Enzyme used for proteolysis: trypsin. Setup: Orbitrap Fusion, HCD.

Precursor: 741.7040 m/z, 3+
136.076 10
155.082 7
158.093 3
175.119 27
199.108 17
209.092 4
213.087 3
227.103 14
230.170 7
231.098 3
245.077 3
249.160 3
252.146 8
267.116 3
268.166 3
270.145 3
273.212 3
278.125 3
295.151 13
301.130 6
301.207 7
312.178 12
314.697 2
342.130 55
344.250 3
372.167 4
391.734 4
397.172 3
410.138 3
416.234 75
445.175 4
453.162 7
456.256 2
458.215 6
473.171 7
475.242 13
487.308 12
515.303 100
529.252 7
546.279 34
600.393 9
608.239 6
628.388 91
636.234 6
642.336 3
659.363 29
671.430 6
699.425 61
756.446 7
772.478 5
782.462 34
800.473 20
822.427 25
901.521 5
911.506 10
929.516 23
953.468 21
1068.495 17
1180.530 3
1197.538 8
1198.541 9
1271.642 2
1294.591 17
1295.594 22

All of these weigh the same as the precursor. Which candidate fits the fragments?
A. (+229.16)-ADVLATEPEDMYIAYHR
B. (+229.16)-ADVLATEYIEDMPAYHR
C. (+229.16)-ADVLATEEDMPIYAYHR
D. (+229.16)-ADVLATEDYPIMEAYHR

A, which is (+229.16)-ADVLATEPEDMYIAYHR. Number of matched b and y ions: 17 for A, 12 for B, 13 for C and 12 for D.

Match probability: 0.99
Annotated peaks: 136.076 immonium Y, 158.093 y1-NH3, 175.119 y1, 199.108 int EP-CO, 209.092 int EP-H2O, 213.087 int TE-H2O, 227.103 int EP, 230.170 whole tag, 231.098 int TE, 245.077 int ED, 273.212 a1, 295.151 y2-NH3, 301.130 int YH, 301.207 b1, 312.178 y2, 342.130 int PED, 372.167 int AYH, 410.138 int DMY, 416.234 b2, 458.215 y3-NH3, 473.171 int PEDM, 475.242 y3, 487.308 a3, 515.303 b3, 529.252 y4-NH3, 546.279 y4, 600.393 a4, 628.388 b4, 636.234 int PEDMY, 642.336 y5-NH3, 659.363 y5, 671.430 a5, 699.425 b5, 772.478 a6, 782.462 b6-H2O, 800.473 b6, 822.427 y6, 901.521 a7, 911.506 b7-H2O, 929.516 b7, 953.468 y7, 1068.495 y8, 1197.538 y9, 1198.541 y9+i, 1294.591 y10, 1295.594 y10+i